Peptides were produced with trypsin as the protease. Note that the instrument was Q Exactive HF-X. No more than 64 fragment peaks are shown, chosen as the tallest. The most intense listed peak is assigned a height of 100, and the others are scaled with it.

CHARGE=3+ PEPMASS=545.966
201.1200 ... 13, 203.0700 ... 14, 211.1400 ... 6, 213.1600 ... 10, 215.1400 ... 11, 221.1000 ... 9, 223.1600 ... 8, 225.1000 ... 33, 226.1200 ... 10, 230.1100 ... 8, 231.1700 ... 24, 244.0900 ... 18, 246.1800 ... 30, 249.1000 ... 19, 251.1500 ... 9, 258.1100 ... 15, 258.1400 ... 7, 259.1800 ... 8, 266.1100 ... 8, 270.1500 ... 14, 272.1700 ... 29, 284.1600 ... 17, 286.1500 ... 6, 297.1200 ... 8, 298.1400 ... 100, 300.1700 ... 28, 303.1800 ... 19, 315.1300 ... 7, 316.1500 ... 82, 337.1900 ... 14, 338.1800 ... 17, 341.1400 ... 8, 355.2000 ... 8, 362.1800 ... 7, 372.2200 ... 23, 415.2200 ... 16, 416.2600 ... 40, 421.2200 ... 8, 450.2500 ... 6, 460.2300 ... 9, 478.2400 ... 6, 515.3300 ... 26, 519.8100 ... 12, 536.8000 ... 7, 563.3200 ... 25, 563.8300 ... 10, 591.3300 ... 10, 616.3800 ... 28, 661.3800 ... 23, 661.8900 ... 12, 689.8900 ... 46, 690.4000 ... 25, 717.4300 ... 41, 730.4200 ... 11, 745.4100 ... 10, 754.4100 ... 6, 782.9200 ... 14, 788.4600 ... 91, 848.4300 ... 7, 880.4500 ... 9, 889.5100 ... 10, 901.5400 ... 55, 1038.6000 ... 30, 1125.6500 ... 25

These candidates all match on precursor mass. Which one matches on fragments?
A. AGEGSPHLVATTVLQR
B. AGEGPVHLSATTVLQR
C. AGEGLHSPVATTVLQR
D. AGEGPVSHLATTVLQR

AGEGPVSHLATTVLQR, candidate D.

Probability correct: 99%
Matched peaks:
  788.46 y7
  901.54 y8
  689.89 y13++
  717.43 y6
  416.26 y3
  1038.60 y9
  616.38 y5
  515.33 y4
  563.32 y10++
  1125.65 y10
  661.38 y12++
  303.18 y2
  244.09 internal GEG
  284.16 internal PVS
  338.18 internal SHL
  258.11 b3
  782.92 y15++
  519.81 y9++
  213.16 internal VL
  745.41 y14-H2O++
  251.15 internal HL
  460.23 b10++
  421.22 internal PVSH
  230.11 a3
  297.12 b4-H2O
  315.13 b4
  848.43 b9
  286.15 y2-NH3
  754.41 y14++